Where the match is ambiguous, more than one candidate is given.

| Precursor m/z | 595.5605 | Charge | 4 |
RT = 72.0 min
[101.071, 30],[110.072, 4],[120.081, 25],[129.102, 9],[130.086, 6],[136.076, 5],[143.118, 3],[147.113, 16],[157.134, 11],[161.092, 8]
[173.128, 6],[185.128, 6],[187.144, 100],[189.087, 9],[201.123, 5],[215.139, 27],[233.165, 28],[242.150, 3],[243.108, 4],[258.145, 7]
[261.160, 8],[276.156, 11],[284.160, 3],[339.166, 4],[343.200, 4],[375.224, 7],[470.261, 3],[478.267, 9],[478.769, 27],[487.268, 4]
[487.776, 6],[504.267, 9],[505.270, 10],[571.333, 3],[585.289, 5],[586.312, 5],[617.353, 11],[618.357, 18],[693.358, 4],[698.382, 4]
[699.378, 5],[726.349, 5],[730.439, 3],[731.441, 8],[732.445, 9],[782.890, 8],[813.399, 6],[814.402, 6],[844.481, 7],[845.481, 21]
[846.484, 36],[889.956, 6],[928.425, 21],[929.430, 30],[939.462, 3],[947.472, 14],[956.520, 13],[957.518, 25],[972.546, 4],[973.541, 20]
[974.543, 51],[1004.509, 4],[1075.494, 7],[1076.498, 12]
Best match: TSIAIDTIINQKRFNDGTDEK, 0.90
Mods: none
Calculated monoisotopic mass: 2378.2078 Da
Precursor mass error: +2.2 ppm
Intensity explained: 20%
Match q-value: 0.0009
From protein: ATP synthase F(1) complex subunit alpha, mitochondrial (Atp5f1a, Q03265)
Residues: 219-239
Order not shown by the fragments: T1-S2, A4-I5, T7-I8, N10-D19
Fragment assignments:
y1	147.113
y2	276.156
y12++	726.349
y13++	782.890
y15++	889.956
y16++	947.472
y18+++	693.358
b2	189.087
y1-H2O	129.102
y1-NH3	130.086
y2-H2O	258.145
b3-H2O	284.160
a2	161.092
immonium Q	101.071
immonium F	120.081

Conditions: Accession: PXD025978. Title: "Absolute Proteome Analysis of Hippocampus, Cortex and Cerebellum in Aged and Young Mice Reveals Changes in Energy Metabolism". This sample is of Mus musculus origin. Sample conditions: strain: C57BL/10J; extract: SDS lysate, MED FASP LysC and trypsin digest. Enzyme: trypsin. Fragmentation: HCD; instrument: Q Exactive HF.